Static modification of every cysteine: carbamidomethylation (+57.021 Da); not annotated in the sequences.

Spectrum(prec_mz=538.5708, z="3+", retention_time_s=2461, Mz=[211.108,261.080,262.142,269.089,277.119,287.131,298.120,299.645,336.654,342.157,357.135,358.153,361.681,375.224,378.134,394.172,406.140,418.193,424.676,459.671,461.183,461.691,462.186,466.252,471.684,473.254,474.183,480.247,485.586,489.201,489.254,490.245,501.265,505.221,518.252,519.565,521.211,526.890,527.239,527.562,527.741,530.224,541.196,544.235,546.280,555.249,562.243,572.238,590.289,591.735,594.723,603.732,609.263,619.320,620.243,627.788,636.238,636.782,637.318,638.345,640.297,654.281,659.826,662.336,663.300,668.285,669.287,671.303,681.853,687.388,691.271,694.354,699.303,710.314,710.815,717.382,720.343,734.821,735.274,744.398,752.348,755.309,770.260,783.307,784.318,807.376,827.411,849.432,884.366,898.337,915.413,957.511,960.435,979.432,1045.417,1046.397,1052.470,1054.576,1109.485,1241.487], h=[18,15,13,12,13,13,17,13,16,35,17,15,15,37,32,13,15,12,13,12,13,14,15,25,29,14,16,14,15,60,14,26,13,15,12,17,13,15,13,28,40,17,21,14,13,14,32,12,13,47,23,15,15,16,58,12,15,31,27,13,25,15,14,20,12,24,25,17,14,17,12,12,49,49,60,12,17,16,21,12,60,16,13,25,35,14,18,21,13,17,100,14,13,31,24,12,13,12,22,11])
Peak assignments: 262.142 [y2], 375.224 [y3], 490.245 [y4], 637.318 [y5], 752.348 [y6], 915.413 [y7], 1052.470 [y8], 1109.485 [y9], 555.249 [y9++], 636.782 [y10++], 710.314 [y11++], 519.565 [y12+++], 342.157 [b3], 505.221 [b4], 562.243 [b5], 699.303 [b6], 489.201 [b8++], 620.243 [b10++], 619.320 [y5-H2O], 544.235 [b5-H2O], 671.303 [a6], 358.153 [internal-YGH], 521.211 [internal-YGHY], 541.196 [internal-YDFD], 710.815 [y11++ iso1]
Peptide candidates:
- GHFYGHYDFDLDK	0.99
PTMs: none; Chemical formula: C76H96N18O22; Calculated mass: 1612.6947 Da; Intensity explained: 39%; Bond coverage: 11 of 12; Precursor neutral mass: 1612.691 Da

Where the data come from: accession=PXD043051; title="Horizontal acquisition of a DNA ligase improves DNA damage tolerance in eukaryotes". Sample source (organism): Adineta vaga. The sample: material: whole animal soluble protein extract. Proteins were digested with trypsin. The instrument in this experiment was timsTOF Pro.